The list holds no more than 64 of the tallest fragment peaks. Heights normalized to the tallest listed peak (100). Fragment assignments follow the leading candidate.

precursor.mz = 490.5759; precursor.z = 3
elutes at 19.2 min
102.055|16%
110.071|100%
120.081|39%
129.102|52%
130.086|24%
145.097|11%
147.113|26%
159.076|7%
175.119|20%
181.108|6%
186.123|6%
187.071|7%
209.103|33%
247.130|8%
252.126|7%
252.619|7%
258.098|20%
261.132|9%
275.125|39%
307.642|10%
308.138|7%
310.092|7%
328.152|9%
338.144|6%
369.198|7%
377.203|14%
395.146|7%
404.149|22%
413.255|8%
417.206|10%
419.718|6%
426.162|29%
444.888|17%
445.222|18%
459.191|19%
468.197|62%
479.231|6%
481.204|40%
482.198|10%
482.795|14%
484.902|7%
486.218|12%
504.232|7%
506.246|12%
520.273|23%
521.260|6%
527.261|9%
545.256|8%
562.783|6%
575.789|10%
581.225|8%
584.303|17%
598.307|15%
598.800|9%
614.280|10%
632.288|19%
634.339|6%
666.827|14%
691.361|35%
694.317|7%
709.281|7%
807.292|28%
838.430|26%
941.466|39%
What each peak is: y1 +K (147.11); y3 +TE (377.20); y4 +E (506.25); y5 +K (634.34); y6 +G (691.36); y7 +F (838.43); y7(2+) (419.72); y9(2+) +SQ (527.26); y10(2+) +A (562.78); y11(2+) +A (598.31); y12(2+) +H (666.83); y12(3+) (444.89); b2 +HH (275.13); b4(2+) +AA (209.10); b5 +S (504.23); b5(2+) (252.62); b6 +Q (632.29); y1-H2O (129.10); y1-NH3 (130.09); b3-H2O (328.15); b5-H2O (486.22); b6-H2O (614.28); b6-H2O(2+) (307.64); b6-NH3(2+) (308.14); a2 (247.13); precursor-NH3(3+) (484.90); internal AS (159.08); internal GK (186.12); Imm-E (102.06); Imm-H (110.07); Imm-F (120.08); y12(3+) isotope (445.22)
Hits:
1) HHAASQFGKETEK | 0.99
Calculated mass: 1468.7059 Da; Share of listed intensity explained: 56%; Bonds covered: 11 of 12; Protein match: Suprabasin (SBSN, Q6UWP8); Residues: 355-367; Peptide ends: one end was not made by the enzyme; Residues the ladder does not order: T11-E12

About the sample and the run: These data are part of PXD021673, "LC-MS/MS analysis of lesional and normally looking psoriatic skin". The sample comes from Homo sapiens. Sample details: material: healthy skin; clinical group: healthy volunteer. Proteins were proteolysed with trypsin. The peptide ions were fragmented by HCD; the mass spectrometer was Q Exactive.